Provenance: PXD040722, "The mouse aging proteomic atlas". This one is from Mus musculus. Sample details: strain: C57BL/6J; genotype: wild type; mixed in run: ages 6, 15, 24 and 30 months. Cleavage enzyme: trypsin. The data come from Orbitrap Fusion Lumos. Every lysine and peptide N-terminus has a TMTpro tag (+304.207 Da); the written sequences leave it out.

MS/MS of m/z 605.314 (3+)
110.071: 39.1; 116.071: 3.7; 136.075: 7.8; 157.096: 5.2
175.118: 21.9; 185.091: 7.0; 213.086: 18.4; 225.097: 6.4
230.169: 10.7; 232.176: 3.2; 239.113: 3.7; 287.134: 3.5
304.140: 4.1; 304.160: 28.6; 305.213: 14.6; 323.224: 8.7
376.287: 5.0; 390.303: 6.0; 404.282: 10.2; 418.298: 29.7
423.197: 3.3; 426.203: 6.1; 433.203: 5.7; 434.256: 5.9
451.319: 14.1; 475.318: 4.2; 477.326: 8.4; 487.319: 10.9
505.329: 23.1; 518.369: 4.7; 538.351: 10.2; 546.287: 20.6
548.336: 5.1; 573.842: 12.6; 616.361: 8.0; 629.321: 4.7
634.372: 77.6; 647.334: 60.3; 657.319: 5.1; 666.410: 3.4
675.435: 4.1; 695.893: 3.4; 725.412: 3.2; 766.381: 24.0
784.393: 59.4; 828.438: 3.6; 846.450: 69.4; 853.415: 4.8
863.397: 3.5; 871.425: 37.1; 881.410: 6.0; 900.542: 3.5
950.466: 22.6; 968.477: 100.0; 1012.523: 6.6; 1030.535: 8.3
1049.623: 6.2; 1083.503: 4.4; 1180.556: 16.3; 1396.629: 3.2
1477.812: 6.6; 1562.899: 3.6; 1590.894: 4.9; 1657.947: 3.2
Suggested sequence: LSEPDPSHTLEER
P(correct): 0.99
Share of listed intensity explained: 81% | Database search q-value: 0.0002 | From protein: SPARC-related modular calcium-binding protein 2 (Smoc2, Q8CD91) | Stretches of unproven order: none
Explained peaks:
- 175.118: y1
- 304.160: y2
- 433.203: y3
- 546.287: y4
- 647.334: y5
- 784.393: y6
- 871.425: y7
- 968.477: y8
- 1083.503: y9
- 1180.556: y10
- 1396.629: y12
- 418.298: b1
- 505.329: b2
- 634.372: b3
- 846.450: b5
- 1030.535: b7
- 287.134: y2-17
- 629.321: y5-18
- 766.381: y6-18
- 853.415: y7-18
- 950.466: y8-18
- 487.319: b2-18
- 616.361: b3-18
- 828.438: b5-18
- 1012.523: b7-18
- 390.303: a1
- 157.096: internal-PS-28
- 185.091: internal-PS
- 213.086: internal-PD
- 225.097: internal-SH
- 239.113: internal-HT
- 423.197: internal-PSHT
- 110.071: imm H
- 305.213: cleaved tag